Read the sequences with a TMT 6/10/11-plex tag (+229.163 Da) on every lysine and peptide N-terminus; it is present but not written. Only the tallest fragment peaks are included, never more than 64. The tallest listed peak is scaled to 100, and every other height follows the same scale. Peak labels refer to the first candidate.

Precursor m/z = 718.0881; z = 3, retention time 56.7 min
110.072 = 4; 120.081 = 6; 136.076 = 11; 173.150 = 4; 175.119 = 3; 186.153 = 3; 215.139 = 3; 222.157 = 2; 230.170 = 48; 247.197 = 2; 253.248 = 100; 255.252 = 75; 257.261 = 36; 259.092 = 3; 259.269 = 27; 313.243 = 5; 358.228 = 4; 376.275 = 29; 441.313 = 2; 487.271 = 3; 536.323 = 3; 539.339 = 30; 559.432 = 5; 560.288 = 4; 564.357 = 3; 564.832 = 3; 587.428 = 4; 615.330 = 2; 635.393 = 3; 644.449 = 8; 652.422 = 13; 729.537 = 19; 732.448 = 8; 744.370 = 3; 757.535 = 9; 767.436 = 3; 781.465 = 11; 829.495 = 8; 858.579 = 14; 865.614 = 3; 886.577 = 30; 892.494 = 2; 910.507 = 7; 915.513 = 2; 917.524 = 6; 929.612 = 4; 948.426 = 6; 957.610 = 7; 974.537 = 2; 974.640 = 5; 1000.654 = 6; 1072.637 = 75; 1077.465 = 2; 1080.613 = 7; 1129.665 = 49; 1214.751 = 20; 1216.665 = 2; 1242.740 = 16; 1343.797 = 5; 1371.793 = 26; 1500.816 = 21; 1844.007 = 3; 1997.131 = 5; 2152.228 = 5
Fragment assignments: {"136.076": "imm(Y)", "230.170": "intact tag", "259.092": "internal EE", "376.275": "y1", "539.339": "y2", "559.432": "a1", "587.428": "b1", "635.393": "y3-NH3", "644.449": "b2", "652.422": "y3", "729.537": "a3", "757.535": "b3", "781.465": "y4", "858.579": "a4", "886.577": "b4", "892.494": "y5-H2O", "910.507": "y5", "929.612": "a5", "957.610": "b5", "1072.637": "b6", "1080.613": "y7", "1129.665": "b7", "1214.751": "a8", "1242.740": "b8", "1343.797": "a9", "1371.793": "b9"}
Putative peptide: KGIEADGIEELYK - 50%; alternatively KGIEADGLEELYK - 50%
Observed mass: 2151.242 Da

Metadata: The sample was prepared from Lathyrus oleraceus subsp. oleraceus. Experimental condition: material: seed protein isolate. The proteins were cleaved with trypsin. Measured on Q Exactive.